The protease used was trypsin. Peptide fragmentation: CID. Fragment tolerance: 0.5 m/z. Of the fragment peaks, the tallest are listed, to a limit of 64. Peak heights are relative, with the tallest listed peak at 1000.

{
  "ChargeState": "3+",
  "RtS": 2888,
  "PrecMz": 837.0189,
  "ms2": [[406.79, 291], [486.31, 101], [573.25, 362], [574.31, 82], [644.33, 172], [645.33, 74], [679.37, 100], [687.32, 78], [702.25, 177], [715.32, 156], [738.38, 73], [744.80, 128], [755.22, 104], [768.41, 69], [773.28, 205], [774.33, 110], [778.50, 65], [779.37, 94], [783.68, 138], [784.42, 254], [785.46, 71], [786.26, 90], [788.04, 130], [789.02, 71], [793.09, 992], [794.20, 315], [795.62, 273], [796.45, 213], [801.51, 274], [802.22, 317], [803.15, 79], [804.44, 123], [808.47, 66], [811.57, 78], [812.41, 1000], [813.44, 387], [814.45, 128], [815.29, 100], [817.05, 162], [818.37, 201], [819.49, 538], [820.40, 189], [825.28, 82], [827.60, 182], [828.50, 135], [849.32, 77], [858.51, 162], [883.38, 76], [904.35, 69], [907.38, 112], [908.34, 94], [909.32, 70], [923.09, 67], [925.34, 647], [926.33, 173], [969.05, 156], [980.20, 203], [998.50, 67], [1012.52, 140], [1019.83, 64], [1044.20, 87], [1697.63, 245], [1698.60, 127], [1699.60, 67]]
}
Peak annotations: 486.31 y6 | 573.25 y7 | 644.33 y8 | 715.32 y9 | 812.41 y10 | 406.79 y10 2+ | 883.38 y11 | 998.50 y12 | 687.32 y15 2+ | 744.80 y17 2+ | 793.09 y18 2+ | 858.51 y19 2+ | 980.20 y22 2+ | 1044.20 y24 2+ | 679.37 b7 | 925.34 b9 | 1697.63 b17 | 969.05 b20 2+ | 1012.52 b21 2+ | 574.31 y7 iso1 | 645.33 y8 iso1 | 813.44 y10 iso1 | 926.33 b9 iso1 | 1698.60 b17 iso1
Best match: MYQGAGADMPGGMDEDAPAASGGAGPK - confident, 99%
Elemental formula: C102H157N29O39S3; Calculated mass: 2508.0356 Da; Explained intensity: 51%; Precursor neutral mass: 2508.035 Da; Residues the ladder does not order: M1-Q3, G4-A5, G6-A7, M13-E15, G22-K27